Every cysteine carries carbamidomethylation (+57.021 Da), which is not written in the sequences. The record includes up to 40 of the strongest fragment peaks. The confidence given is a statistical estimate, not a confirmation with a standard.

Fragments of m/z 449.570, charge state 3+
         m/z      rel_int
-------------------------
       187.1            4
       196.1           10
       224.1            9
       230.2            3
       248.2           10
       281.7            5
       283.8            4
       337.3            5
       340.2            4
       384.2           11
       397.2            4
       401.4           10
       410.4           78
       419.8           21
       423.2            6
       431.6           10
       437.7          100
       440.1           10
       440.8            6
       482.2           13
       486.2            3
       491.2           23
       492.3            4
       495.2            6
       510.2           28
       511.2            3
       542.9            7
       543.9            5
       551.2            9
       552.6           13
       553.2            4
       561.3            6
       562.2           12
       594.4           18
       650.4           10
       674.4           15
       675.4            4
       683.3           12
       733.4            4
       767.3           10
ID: ASLTDGEVAGWLK
Probability correct: 60%
Runners-up: SVPLDCCRLVK, probability 10%
More than one sequence is compatible with the scan.
What each peak is (top candidate): y6++ 337.3, b7+ 674.4, b7+ 13C 675.4

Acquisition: Organism(s): Magallana gigas. Sample details: material: gill mitochondria; extract: phosphoprotein-enriched mitochondrial proteins. Proteins were subjected to digestion with trypsin. Fragments were measured at unit resolution, so match them within 0.5 m/z.